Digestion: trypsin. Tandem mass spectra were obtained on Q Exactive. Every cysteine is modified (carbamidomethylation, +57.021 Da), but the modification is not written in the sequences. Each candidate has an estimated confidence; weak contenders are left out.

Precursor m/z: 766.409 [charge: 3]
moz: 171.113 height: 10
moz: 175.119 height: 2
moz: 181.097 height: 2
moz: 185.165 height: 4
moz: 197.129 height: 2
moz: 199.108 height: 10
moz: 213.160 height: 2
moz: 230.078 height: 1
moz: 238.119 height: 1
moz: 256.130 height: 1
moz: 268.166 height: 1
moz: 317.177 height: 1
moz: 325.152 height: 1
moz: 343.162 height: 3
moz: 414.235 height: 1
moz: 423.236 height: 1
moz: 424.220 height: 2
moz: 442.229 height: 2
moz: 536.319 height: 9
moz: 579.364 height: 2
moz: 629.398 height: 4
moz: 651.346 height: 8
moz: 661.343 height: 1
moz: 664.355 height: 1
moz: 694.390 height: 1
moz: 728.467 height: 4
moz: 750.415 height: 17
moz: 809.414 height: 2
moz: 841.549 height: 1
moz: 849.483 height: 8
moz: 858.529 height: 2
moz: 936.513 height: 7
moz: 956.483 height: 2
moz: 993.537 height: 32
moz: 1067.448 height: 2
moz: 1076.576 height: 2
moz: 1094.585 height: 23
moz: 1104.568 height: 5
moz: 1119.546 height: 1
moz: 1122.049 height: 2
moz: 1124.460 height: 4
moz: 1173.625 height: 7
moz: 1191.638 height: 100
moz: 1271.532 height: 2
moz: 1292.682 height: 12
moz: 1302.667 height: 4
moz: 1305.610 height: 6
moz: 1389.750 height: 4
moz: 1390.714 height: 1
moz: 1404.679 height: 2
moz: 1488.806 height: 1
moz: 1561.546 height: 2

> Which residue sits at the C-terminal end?
Arginine [R].

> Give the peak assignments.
[(171.113, "internal PT-CO"), (175.119, "y1"), (181.097, "internal PT-H2O"), (197.129, "b2-H2O"), (199.108, "internal PT"), (238.119, "internal PTG-H2O"), (256.130, "internal PTG"), (343.162, "internal PTGS"), (423.236, "y3"), (536.319, "y4"), (651.346, "y5"), (750.415, "y6"), (849.483, "y7"), (936.513, "y8"), (993.537, "y9"), (1076.576, "y10-H2O"), (1094.585, "y10"), (1173.625, "y11-H2O"), (1191.638, "y11"), (1292.682, "y12"), (1389.750, "y13"), (1488.806, "y14")]

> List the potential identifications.
LTGM[Oxidation]SFRVPTPTGSVVDLTFR
Estimated probability: 0.90
Likely co-fragmented peptide: LVNDLPGLPQLHQSFVGEYFDDLYKR (4+, m/z 766.65): b2 213.160, b4 442.229, y4 579.364, y5 694.390, y6 809.414, y7 956.483, y8 1119.546, y10 1305.610, y11 1404.679